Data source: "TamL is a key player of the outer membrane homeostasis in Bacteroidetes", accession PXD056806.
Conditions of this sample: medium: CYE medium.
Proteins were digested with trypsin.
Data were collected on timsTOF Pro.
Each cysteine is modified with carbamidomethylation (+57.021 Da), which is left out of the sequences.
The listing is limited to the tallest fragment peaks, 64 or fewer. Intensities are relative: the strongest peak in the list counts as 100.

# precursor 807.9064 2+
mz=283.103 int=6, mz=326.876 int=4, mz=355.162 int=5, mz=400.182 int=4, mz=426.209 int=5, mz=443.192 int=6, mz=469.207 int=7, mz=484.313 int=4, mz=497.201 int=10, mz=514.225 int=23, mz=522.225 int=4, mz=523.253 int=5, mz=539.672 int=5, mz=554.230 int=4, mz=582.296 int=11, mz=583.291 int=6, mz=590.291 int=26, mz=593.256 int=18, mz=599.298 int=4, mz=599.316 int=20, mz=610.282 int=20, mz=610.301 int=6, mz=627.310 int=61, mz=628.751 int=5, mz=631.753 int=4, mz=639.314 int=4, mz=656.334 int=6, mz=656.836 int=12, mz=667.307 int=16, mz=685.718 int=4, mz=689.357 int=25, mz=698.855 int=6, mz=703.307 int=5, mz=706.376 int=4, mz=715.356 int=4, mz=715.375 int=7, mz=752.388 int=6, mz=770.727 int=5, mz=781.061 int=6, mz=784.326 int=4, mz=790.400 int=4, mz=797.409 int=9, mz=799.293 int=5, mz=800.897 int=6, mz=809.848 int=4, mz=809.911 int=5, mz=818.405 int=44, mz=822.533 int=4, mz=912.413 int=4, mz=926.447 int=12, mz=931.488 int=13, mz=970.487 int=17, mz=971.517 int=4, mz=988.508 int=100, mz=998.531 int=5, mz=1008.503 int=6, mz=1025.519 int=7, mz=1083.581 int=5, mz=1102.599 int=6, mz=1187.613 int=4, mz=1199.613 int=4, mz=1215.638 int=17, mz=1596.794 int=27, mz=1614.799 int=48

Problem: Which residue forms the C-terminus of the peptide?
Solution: Arginine (R)

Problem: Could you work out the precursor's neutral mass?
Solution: Mass (neutral) 1613.798 Da, computed as (m/z − 1.00728) × 2.

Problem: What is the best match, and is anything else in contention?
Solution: ADVNNIGLEVETNAR, probability 99%

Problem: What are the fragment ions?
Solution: 400.18 [b4+], 443.19 [int. DVNN], 497.20 [b5-NH3+], 514.23 [b5+], 590.29 [y5+], 599.32 [y11-H2O++], 610.28 [b6-NH3+], 627.31 [b6+], 656.33 [y12-H2O++], 656.84 [y12-NH3++], 667.31 [b7-NH3+], 689.36 [y6+], 706.38 [y13-NH3++], 797.41 [b8+], 818.41 [y7+], 926.45 [b9+], 931.49 [y8+], 970.49 [y9-H2O+], 988.51 [y9+], 1008.50 [b10-NH3+], 1025.52 [b10+], 1083.58 [y10-H2O+], 1215.64 [y11+], 1614.80 [parent+]

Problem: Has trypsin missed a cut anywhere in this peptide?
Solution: The peptide contains none.

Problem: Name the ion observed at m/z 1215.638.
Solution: m/z 1215.638: y11+, the last 11 residues (NIGLEVETNAR), charge 1+.

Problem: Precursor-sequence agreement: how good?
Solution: Taking 807.9077 as the calculated m/z, the error equals -1.6 ppm.

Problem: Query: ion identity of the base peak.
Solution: You are looking at y9+ at m/z 988.508, which corresponds to the last 9 residues (GLEVETNAR), charge 1+.